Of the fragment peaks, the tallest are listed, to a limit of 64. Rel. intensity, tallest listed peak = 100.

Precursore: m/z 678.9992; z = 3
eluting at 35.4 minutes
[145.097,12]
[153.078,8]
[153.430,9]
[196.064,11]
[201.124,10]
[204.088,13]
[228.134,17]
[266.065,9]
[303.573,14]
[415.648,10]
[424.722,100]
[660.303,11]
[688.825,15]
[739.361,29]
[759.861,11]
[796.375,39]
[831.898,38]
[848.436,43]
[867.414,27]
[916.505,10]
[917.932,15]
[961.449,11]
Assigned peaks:
  424.722 y6(2+)
  848.436 y6
  796.375 y13(2+)
  831.898 y14(2+)
  739.361 y12(2+)
  867.414 y15(2+)
  917.932 y16(2+)
  688.825 y11(2+)
  961.449 y17(2+)
  201.124 b2
Plausible peptides:
1. LSTAANTGQIDDPREQYR, probability 90%
Modified residues: none
Explained intensity: 71%
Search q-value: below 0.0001
Protein: Solute carrier family 41 member (SLC41A3, A0AAA9S513)
Location: 116-133
Measured neutral mass: 2033.976 Da
Residues the ladder does not order: G8-D12, P13-R18

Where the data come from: Derived from Bos taurus. Recorded for this sample: strain: German Holstein; material: kidney cortex and medulla; medium: total mixed ration, 15% crude protein. The peptides come from proteins digested with trypsin. What were the spectra measured on? Q Exactive HF.